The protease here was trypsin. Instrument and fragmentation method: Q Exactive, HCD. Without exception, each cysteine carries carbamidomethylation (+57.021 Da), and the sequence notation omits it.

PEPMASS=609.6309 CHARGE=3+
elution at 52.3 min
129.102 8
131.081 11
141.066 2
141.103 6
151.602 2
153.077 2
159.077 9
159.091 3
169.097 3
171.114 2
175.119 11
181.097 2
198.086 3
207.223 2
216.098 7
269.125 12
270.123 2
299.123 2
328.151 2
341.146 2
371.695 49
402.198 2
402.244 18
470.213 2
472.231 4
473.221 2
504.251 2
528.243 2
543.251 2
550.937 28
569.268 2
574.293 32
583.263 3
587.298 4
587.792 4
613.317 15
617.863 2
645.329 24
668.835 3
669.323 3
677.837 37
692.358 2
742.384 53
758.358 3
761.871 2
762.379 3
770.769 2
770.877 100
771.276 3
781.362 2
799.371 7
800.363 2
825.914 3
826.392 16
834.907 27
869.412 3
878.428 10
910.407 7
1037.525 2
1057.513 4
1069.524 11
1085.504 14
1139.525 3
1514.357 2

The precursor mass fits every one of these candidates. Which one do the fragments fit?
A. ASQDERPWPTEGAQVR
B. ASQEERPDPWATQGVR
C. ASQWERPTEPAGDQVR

Candidate C, ASQWERPTEPAGDQVR. b and y ions with a match: 6 for A, 5 for B and 16 for C.

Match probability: 99%
Interpreted peaks: 131.081 -> a2+, 141.066 -> b2-H2O+, 141.103 -> int PA-CO, 159.077 -> b2+, 159.091 -> imm. W, 169.097 -> int PA, 175.119 -> y1+, 198.086 -> int SQ-H2O, 216.098 -> int SQ, 269.125 -> b3-H2O+, 328.151 -> int PTE, 341.146 -> int PAGD, 371.695 -> y7++, 402.244 -> y3+, 472.231 -> int WER, 543.251 -> b9++, 574.293 -> y5+, 583.263 -> b10-NH3++, 613.317 -> y11++, 645.329 -> y6+, 668.835 -> y12-H2O++, 669.323 -> y12-NH3++, 677.837 -> y12++, 742.384 -> y7+, 758.358 -> b6+, 761.871 -> y13-H2O++, 762.379 -> y13-H2O++ M+1, 770.877 -> y13++, 826.392 -> y14-NH3++, 834.907 -> y14++, 869.412 -> y15-H2O++, 878.428 -> y15++, 1069.524 -> y10+, 1085.504 -> b9+